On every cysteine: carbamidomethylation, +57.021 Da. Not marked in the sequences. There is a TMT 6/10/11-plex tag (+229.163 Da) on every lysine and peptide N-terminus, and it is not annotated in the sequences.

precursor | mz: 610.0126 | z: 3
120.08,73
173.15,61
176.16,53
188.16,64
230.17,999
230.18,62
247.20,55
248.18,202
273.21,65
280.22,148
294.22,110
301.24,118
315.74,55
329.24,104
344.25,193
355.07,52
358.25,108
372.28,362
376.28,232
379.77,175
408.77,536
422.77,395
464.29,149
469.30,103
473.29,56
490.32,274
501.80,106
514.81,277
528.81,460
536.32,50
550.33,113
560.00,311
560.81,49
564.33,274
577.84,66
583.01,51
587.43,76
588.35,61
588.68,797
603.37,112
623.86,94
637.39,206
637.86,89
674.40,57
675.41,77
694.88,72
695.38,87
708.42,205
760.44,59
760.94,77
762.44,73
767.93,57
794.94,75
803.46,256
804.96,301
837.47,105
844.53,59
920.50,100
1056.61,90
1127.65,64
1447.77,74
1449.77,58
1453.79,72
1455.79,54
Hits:
1. KQEM(+15.99)EAFNK (almost certain)
Mods: oxidation on M4 | Formula: C72[13C]12H137N16[15N]3O23S | Error: -0.5 ppm | Species: Rattus norvegicus
Identified fragments: y1 +K (376.28), y2 +N (490.32), y3 +F (637.39), y4 +A (708.42), y5 +E (837.47), b1 +K (587.43), b1++ (294.22), b2++ +Q (358.25), b3 +E (844.53), b3++ (422.77), b5++ +M(+15.99)E (560.81), y2-NH3 (473.29), y6-CH4SO (920.50), b5-CH4SO (1056.61), b6-CH4SO (1127.65), p-CH4SO+++ (588.68), imm. F (120.08), whole tag (230.17)

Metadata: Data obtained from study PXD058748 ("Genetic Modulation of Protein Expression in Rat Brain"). Taxon: Rattus norvegicus. The peptides result from digestion with trypsin. Spectra from Orbitrap Fusion, fragmentation method HCD.